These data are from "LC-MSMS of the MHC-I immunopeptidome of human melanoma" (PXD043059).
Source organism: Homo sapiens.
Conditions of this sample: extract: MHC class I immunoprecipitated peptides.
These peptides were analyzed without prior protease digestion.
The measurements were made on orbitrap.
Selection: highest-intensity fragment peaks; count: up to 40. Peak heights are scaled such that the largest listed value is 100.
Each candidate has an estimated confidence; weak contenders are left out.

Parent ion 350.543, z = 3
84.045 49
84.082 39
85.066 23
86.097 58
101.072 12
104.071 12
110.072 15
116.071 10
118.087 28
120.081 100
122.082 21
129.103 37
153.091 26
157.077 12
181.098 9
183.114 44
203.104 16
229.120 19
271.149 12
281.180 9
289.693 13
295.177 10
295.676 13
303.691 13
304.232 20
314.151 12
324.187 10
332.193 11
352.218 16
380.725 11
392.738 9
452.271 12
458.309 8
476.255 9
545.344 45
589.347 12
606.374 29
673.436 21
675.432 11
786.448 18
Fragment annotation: 84.045 is immonium Q-17; 84.082 is immonium K-17; 86.097 is immonium L/I; 101.072 is immonium Q; 110.072 is immonium H; 118.087 is y1; 229.120 is y2-17; 295.177 is b5-17^2; 303.691 is b5^2; 352.218 is b6^2; 476.255 is b4-17; 589.347 is b5-17; 606.374 is b5; 786.448 is b7-18
Rank 1: KLHNLPTQV
Certainty: very likely, 90%
Modifications: none
Elemental formula: C47H80N14O13
Calculated monoisotopic mass: 1048.6029 Da
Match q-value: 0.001
Order taken from the database: K1-L5, T7-Q8